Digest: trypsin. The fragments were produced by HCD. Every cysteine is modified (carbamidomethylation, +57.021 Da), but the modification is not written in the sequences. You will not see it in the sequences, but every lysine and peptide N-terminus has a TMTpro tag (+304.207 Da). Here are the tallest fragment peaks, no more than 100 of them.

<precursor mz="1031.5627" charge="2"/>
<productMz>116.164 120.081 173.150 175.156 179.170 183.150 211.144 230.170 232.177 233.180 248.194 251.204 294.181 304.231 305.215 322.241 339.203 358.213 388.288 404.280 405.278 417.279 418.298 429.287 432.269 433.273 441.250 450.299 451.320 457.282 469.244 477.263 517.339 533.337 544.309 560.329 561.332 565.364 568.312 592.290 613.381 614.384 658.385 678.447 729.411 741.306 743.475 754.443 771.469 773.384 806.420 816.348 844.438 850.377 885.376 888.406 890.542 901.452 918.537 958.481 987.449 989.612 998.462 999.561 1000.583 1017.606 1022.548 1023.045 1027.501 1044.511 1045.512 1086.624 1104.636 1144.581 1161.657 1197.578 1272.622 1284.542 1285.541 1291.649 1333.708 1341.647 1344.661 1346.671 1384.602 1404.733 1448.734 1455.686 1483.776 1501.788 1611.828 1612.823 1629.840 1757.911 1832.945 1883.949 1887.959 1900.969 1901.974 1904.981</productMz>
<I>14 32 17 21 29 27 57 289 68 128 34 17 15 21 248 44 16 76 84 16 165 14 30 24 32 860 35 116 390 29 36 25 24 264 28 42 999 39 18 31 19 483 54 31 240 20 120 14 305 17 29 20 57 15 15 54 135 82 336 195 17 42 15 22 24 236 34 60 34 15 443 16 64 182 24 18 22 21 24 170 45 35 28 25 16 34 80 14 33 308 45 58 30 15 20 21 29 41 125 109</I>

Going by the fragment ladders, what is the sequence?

Precursor record: m/z 1031.5627 | charge 2+ | neutral mass 2061.111 Da.

y ions in order from the C-terminus, measured from water plus a proton (19.018):
y1 451.320: +432.302 = K(+304.21)
y2 614.384: +163.064 = Y
y3 729.411: +115.027 = D
y4 844.438: +115.027 = D
y5 901.452: +57.014 = G
y6 958.481: +57.029 = G
y7 1045.512: +87.031 = S
y8 1144.581: +99.069 = V
y9 1291.649: +147.068 = F
y10 1404.733: +113.084 = L/I
y11 1501.788: +97.055 = P
y12 1629.840: +128.052 = Q
Step from the last y ion to MH+: 432.28 = Q with the terminal +304.21

b series read N-terminus first; origin at a proton (1.007):
b1 433.273: +432.266 = Q with the terminal +304.21
b2 561.332: +128.059 = Q
b3 658.385: +97.053 = P
b4 771.469: +113.084 = L/I
b5 918.537: +147.068 = F
b6 1017.606: +99.069 = V
b7 1104.636: +87.030 = S
b8 1161.657: +57.021 = G
b10 1333.708: +172.051 = tentatively D + G, order unknown
b11 1448.734: +115.026 = D
From: last b ion; to: whole peptide (MH+ - H2O); difference: 595.37 = tentatively K(+304.21) + Y, order unknown

The match is QQPLFVSGGDDYK (calculated mass 2061.103 Da). The masses do not tell L from I, so that choice is not read from the ladders.

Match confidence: 99%
Marked peaks:
120.08	imm F
183.15	PL-CO internal
211.14	PL internal
305.22	whole tag
339.20	QPL internal
358.21	PLF internal
405.28	a1+
433.27	b1+
451.32	y1+
457.28	PLFV internal
533.34	a2+
544.31	b2-NH3+
561.33	b2+
614.38	y2+
658.39	b3+
729.41	y3+
743.48	a4+
754.44	b4-NH3+
771.47	b4+
806.42	y12-H2O++
844.44	y4+
890.54	a5+
901.45	y5+
918.54	b5+
958.48	y6+
989.61	a6+
1000.58	b6-NH3+
1017.61	b6+
1022.55	p-H2O++
1023.05	p-NH3++
1027.50	y7-H2O+
1045.51	y7+
1086.62	b7-H2O+
1104.64	b7+
1144.58	y8+
1161.66	b8+
1291.65	y9+
1333.71	b10+
1404.73	y10+
1448.73	b11+
1483.78	y11-H2O+
1501.79	y11+
1612.82	y12-NH3+
1629.84	y12+